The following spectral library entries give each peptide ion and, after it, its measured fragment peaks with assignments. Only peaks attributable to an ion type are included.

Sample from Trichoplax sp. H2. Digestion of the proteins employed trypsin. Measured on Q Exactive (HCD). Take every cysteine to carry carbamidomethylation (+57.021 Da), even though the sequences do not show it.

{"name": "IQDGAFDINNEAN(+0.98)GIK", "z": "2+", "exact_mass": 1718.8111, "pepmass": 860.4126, "peaks": [[120.081, 9, "F immonium"], [129.102, 9, "y_1-H2O"], [130.086, 14, "y_1-NH3"], [147.112, 25, "y_1"], [173.054, 7, "DG internal"], [214.154, 7, "a_2"], [225.123, 52, "b_2-NH3"], [242.150, 100, "b_2"], [244.093, 79, "QD internal"], [260.195, 5, "y_2"], [276.133, 6, "GAF internal"], [301.116, 6, "QDG internal"], [317.217, 53, "y_3"], [329.180, 7, "a_3"], [334.142, 6, "AFD internal"], [357.175, 44, "b_3"], [372.150, 30, "QDGA internal"], [391.160, 19, "DGAF internal"], [414.198, 6, "b_4"], [432.245, 30, "y_4"], [467.220, 5, "b_5-H2O"], [485.231, 8, "b_5"], [503.283, 36, "y_5"], [604.303, 6, "a_6"], [632.312, 7, "b_6"], [746.367, 8, "y_7"], [747.334, 6, "b_7"], [794.864, 8, "y_15-H2O++"], [803.871, 5, "y_15++"], [843.385, 8, "b_8-NH3"], [956.458, 6, "b_9-H2O"], [973.500, 37, "y_9"], [1088.523, 54, "y_10"], [1235.593, 71, "y_11"], [1306.620, 10, "y_12"], [1363.636, 26, "y_13"], [1461.656, 6, "y_14-NH3"], [1478.667, 95, "y_14"], [1589.694, 6, "y_15-NH3"]]}
Assignment confidence: 99%